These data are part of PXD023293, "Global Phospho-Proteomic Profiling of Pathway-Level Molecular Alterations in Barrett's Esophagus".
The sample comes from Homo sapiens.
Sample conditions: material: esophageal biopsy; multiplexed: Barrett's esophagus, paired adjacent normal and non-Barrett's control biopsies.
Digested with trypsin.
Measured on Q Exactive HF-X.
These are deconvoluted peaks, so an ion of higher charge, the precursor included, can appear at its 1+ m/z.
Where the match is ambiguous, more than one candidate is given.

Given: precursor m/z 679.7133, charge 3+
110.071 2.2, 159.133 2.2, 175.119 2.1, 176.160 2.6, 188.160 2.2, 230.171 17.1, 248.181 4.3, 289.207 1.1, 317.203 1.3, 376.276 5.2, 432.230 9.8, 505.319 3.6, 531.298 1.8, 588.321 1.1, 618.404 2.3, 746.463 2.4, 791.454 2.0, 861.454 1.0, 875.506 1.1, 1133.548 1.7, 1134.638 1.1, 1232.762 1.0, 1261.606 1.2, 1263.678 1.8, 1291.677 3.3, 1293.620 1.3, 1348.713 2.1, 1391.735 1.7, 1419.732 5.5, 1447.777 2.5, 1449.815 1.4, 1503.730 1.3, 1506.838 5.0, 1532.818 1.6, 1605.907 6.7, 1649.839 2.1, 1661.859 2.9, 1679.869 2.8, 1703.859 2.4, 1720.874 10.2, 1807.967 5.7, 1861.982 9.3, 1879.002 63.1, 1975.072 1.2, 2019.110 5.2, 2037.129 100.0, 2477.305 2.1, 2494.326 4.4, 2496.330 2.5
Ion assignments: parent 2037.129, tag ion 230.171, b2 432.230, y10 1605.907, b9 1419.732, y1 376.276, y9 1506.838, y2 505.319, b8 1291.677, b11 1661.859, y4 746.463, y3 618.404, a8 1263.678, b3 531.298, a9 1391.735, b10 1532.818, y8 1449.815, b1 317.203, y5 875.506, b4 588.321, a1 289.207, y6 1232.762
Peptide candidates:
1. (+229.16)-SDVGGC(+57.02)K(+229.16)EQIEK(+229.16) (confidence 0.99)
Calculated monoisotopic mass: 2036.1181 Da
Bonds covered: 10 of 11
Taxon: Homo sapiens
Order not fixed by the main ion series: G5-C6